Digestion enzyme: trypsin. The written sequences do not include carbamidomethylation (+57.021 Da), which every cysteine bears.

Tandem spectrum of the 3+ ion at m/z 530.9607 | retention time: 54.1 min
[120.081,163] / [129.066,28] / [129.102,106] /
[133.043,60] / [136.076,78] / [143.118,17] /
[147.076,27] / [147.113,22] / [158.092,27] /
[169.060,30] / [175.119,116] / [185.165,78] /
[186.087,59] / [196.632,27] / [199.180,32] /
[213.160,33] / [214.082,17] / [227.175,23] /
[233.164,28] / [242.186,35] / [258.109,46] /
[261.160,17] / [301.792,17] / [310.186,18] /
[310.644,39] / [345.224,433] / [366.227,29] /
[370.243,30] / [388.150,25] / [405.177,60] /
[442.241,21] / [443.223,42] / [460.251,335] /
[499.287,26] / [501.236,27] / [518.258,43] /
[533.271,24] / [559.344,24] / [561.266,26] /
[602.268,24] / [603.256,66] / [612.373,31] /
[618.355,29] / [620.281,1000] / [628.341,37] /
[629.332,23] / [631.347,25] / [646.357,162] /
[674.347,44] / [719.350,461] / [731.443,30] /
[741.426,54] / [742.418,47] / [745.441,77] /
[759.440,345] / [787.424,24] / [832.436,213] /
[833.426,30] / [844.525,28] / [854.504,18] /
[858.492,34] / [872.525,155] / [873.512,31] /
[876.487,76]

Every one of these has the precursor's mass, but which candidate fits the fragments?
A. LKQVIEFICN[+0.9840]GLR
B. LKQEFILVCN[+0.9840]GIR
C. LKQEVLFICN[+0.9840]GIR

Option: B; peptide: LKQEFILVCN[+0.9840]GIR. Looking at matched b and y ions, we get 8 for A, 13 for B and 9 for C.

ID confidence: 98%
Ions assigned: 120.081 F immonium, 133.043 C(cam) immonium, 158.092 y1-NH3, 175.119 y1, 185.165 internal-LV-CO, 199.180 internal-IL-CO, 213.160 internal-LV, 227.175 internal-IL, 233.164 internal-FI-CO, 242.186 b2, 258.109 internal-QE, 261.160 internal-FI, 310.644 y5^2, 345.224 y3, 370.243 b3, 405.177 internal-QEF, 442.241 y4-H2O, 443.223 y4-NH3, 460.251 y4, 499.287 b4, 518.258 internal-QEFI, 533.271 internal-KQEF, 603.256 y5-NH3, 620.281 y5, 628.341 b5-H2O, 629.332 b5-NH3, 646.357 b5, 719.350 y6, 731.443 a6, 741.426 b6-H2O, 742.418 b6-NH3, 759.440 b6, 832.436 y7, 844.525 a7, 872.525 b7